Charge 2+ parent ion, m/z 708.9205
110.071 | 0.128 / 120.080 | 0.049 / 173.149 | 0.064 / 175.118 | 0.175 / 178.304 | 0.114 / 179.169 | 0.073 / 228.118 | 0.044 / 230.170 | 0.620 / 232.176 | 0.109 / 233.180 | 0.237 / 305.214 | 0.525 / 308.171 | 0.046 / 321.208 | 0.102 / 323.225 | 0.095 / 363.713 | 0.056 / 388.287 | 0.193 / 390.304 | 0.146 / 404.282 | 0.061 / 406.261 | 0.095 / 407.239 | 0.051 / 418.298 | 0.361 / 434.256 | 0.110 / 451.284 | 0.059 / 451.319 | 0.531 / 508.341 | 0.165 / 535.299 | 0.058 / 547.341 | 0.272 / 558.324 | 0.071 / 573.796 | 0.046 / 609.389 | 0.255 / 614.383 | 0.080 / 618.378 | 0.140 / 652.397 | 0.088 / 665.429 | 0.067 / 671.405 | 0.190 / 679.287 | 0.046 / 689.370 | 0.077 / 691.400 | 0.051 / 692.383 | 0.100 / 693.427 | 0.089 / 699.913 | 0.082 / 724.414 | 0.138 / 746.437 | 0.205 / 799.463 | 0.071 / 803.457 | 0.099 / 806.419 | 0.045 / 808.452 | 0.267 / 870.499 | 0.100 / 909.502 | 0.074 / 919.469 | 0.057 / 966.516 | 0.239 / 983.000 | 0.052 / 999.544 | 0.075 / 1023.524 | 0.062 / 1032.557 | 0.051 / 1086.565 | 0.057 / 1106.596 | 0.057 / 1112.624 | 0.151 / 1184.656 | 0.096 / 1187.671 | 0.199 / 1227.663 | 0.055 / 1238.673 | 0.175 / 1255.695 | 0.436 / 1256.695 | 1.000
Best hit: (tmtpro)-LEAQGYK(tmtpro)
ID confidence: near certain, 99%
Chemical formula: C52[13C]14H107N11[15N]4O18
Error: -0.4 ppm
Backbone bonds with an ion: 6 of 6
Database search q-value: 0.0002
Protein: Bromodomain-containing protein 1 (Brd1, G5E8P1)
Residues: 616-622
Species: Mus musculus
Measured neutral mass: 1415.826 Da
What each peak is:
- 451.32: y1+
- 614.38: y2+
- 671.41: y3+
- 799.46: y4+
- 870.50: y5+
- 999.54: y6+
- 418.30: b1+
- 547.34: b2+
- 618.38: b3+
- 746.44: b4+
- 803.46: b5+
- 966.52: b6+
- 390.30: a1+
- 699.91: precursor-H2O++
- 305.21: whole tag

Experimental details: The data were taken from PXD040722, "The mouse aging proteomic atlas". The sample analysed here came from Mus musculus. The sample: strain: C57BL/6J; genotype: wild type; mixed in run: ages 6, 15, 24 and 30 months. Digest: trypsin. MS used: Orbitrap Fusion Lumos.